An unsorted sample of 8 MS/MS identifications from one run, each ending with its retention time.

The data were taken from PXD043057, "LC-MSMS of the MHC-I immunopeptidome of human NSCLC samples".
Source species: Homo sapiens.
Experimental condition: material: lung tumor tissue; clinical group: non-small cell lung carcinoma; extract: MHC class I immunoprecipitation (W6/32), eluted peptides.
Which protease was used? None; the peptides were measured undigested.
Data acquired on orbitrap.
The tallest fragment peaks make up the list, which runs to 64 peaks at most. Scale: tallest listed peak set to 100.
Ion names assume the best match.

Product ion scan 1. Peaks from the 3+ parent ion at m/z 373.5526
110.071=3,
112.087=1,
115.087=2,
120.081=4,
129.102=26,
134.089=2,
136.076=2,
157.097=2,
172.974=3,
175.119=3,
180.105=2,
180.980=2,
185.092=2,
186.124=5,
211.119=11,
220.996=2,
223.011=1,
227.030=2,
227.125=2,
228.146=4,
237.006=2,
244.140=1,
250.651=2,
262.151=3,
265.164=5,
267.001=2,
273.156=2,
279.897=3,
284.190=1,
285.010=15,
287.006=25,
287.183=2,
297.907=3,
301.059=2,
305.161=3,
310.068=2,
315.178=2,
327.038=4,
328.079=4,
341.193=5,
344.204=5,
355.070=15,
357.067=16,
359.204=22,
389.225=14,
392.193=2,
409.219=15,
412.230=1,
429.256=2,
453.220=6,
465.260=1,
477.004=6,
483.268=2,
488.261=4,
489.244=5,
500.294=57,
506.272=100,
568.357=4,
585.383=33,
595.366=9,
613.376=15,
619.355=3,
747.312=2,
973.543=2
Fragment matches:
409.22: y3
506.27: y4
619.36: y5
228.15: b2
315.18: b3
500.29: b5
250.65: b5 2+
613.38: b6
305.16: y2-NH3
392.19: y3-NH3
488.26: y4-H2O
489.24: y4-NH3
211.12: b2-NH3
483.27: b5-NH3
595.37: b6-H2O
287.18: a3
585.38: a6
157.10: internal-PS-CO
185.09: internal-PS
186.12: internal-GK
244.14: internal-RS
273.16: internal-SGK
341.19: internal-PSR
429.26: internal-RSGK
112.09: Imm-R-NH3
120.08: Imm-F
Best hit: ARSGKIPSRF
Certainty: 0.99
Retention time: 26.2 min

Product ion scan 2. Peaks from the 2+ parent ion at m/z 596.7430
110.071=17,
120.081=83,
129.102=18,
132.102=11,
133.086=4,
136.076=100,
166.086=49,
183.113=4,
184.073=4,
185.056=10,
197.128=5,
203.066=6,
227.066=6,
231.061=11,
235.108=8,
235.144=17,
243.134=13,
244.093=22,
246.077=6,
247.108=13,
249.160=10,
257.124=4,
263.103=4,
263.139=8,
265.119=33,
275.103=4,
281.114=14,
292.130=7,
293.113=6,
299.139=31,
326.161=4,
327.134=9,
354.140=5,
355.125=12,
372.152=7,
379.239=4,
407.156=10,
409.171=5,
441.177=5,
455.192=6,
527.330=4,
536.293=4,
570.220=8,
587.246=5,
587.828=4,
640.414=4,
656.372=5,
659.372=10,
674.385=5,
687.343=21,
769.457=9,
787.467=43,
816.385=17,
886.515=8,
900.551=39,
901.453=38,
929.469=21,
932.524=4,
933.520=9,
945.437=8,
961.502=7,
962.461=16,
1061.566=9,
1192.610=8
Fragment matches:
166.09: y1
281.11: y2
327.13: b2
455.19: b3
570.22: b4
263.10: y2-H2O
299.14: a2
372.15: internal-QDQ
407.16: internal-YQD
120.08: Imm-F
136.08: Imm-Y
Best hit: YYQDQVDDF
Certainty: 0.99
Probably mixed in: EYIKRLEEL, charge 2, m/z 596.83; its peaks: y1 132.10, b2 293.11, y5 659.37, y6 787.47, y7 900.55, b7 932.52, b8 1061.57
Retention time: 46.8 min

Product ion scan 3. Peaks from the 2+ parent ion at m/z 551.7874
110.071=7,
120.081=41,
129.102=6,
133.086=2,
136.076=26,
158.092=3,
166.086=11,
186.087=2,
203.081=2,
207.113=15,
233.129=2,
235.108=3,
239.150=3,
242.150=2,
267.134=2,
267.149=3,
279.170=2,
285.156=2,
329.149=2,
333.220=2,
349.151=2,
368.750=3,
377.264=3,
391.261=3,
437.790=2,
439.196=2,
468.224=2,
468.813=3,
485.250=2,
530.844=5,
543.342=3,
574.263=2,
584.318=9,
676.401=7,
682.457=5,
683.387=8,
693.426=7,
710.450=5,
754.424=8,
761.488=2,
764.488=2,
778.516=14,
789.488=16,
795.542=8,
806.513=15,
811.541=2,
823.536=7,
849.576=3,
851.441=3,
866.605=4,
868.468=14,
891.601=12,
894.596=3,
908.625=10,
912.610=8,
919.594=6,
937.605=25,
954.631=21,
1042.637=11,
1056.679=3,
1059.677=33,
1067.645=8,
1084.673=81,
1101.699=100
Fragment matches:
166.09: y1
329.15: y2
485.25: y3
584.32: y4
683.39: y5
754.42: y6
868.47: y7
235.11: b2
349.15: b3
468.22: y3-NH3
851.44: y7-NH3
207.11: a2
285.16: internal-NAV
120.08: Imm-F
136.08: Imm-Y
Best hit: AYNAVVRYF
Certainty: 0.99
Retention time: 58.4 min

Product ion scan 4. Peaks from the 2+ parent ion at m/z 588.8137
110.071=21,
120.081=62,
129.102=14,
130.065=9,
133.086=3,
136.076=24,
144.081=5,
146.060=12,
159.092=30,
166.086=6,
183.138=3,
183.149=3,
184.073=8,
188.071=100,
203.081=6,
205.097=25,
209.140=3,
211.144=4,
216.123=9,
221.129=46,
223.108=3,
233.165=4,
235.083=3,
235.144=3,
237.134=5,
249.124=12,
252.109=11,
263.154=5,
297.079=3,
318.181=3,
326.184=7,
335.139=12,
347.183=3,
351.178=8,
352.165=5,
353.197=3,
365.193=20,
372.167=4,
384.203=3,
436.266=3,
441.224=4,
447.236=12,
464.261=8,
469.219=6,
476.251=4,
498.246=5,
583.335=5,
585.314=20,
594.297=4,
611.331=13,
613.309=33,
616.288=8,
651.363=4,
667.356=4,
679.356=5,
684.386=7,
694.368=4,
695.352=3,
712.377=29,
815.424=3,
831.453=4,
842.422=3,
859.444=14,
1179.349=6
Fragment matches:
205.10: y1
318.18: y2
815.42: y6
249.12: b2
476.25: b4
613.31: b5
712.38: b6
859.44: b7
447.24: y3-H2O
694.37: b6-H2O
695.35: b6-NH3
842.42: b7-NH3
221.13: a2
585.31: a5
684.39: a6
831.45: a7
209.14: internal-HV-CO
237.13: internal-HV
252.11: internal-NH
351.18: internal-NHV
365.19: internal-INH
384.20: internal-HVF
464.26: internal-INHV
498.25: internal-NHVF
110.07: Imm-H
120.08: Imm-F
159.09: Imm-W
Best hit: TFINHVFIW
Certainty: 0.99
Retention time: 82.3 min

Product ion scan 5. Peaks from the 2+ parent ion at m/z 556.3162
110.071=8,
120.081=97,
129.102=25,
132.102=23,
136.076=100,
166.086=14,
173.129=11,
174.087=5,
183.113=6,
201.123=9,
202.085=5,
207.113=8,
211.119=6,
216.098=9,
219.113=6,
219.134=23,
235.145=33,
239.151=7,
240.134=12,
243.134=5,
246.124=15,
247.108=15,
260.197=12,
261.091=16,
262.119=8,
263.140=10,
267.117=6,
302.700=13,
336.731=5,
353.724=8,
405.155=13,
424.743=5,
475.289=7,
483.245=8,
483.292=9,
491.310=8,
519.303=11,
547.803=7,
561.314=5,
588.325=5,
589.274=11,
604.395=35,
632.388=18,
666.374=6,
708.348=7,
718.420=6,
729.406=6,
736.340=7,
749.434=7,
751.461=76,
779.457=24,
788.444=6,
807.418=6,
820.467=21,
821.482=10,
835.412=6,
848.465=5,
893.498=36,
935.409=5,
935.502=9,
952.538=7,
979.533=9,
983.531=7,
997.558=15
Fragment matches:
132.10: y1
219.13: y2
519.30: b4
632.39: b5
779.46: b6
893.50: b7
201.12: y2-H2O
211.12: b2-NH3
491.31: a4
604.40: a5
751.46: a6
547.80: p-NH3 2+
120.08: Imm-F
136.08: Imm-Y
Best hit: ARKYIFNSL
Certainty: 0.99
Retention time: 52.7 min

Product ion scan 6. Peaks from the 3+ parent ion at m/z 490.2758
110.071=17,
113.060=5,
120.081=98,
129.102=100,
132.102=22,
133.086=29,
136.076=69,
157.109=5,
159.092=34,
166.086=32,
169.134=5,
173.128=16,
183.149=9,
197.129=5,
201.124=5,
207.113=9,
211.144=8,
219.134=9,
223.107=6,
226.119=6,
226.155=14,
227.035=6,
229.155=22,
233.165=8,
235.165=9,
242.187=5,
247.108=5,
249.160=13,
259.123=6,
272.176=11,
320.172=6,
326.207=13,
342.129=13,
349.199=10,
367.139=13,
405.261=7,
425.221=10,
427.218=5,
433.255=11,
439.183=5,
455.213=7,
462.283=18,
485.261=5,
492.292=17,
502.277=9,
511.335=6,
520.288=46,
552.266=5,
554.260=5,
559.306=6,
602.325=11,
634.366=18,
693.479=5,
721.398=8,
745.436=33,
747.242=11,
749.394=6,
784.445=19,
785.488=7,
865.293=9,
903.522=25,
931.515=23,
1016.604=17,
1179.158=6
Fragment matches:
166.09: y1
425.22: y3
320.17: b2
433.26: b3
520.29: b4
745.44: b6
931.52: b7
502.28: b4-H2O
405.26: a3
492.29: a4
903.52: a7
559.31: internal-WIKM
120.08: Imm-F
136.08: Imm-Y
159.09: Imm-W
Best hit: RYLSPKWIKMF
Certainty: 0.99
Retention time: 64.1 min

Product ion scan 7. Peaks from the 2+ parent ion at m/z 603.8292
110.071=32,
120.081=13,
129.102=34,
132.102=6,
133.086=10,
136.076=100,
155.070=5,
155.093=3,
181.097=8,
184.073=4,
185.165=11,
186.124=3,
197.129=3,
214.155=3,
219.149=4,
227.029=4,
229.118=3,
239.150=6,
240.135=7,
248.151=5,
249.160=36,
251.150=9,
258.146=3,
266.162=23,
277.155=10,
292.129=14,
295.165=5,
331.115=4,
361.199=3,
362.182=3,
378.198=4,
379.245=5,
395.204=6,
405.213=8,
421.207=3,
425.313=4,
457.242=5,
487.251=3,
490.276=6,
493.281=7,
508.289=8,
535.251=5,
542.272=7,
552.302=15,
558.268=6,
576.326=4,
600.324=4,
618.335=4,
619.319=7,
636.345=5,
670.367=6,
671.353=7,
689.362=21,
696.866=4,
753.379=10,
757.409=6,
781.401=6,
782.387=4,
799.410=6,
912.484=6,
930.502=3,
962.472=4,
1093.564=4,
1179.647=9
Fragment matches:
132.10: y1
295.17: y2
552.30: y4
689.36: y5
930.50: y7
1093.56: y8
277.16: b2
405.21: b3
912.48: b7
671.35: y5-H2O
457.24: y7-NH3 2+
249.16: a2
240.14: internal-KE-H2O
251.15: internal-IH
258.15: internal-KE
266.16: internal-HK
292.13: internal-YQ
379.25: internal-IHK
421.21: internal-KEY
542.27: internal-YQIH
558.27: internal-HKEY
110.07: Imm-H
136.08: Imm-Y
Best hit: IYQIHKEYL
Certainty: 0.98
Probably mixed in: GLHSLQYLYL, charge 2, m/z 603.83; its peaks: b4 395.20, b5 508.29, b6 636.35, b7 799.41
Retention time: 41.6 min

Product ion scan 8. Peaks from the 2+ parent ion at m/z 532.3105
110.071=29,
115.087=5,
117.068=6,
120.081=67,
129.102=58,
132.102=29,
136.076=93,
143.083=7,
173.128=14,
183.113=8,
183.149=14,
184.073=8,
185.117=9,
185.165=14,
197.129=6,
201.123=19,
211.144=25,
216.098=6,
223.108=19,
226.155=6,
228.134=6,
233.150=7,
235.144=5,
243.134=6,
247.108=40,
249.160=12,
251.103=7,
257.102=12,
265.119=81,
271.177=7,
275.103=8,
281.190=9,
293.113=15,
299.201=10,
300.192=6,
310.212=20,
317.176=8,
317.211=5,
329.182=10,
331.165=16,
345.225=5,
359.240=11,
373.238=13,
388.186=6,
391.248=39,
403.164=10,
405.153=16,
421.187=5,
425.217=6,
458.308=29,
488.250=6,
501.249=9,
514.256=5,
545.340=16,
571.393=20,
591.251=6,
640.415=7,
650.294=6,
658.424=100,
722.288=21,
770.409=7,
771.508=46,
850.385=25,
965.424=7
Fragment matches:
132.10: y1
359.24: y3
458.31: y4
571.39: y5
658.42: y6
771.51: y7
293.11: b2
271.18: y2-NH3
640.42: y6-H2O
275.10: b2-H2O
388.19: b3-H2O
265.12: a2
300.19: internal-SLV
136.08: Imm-Y
Best hit: EYLSLVARL
Certainty: 0.99
Retention time: 71.2 min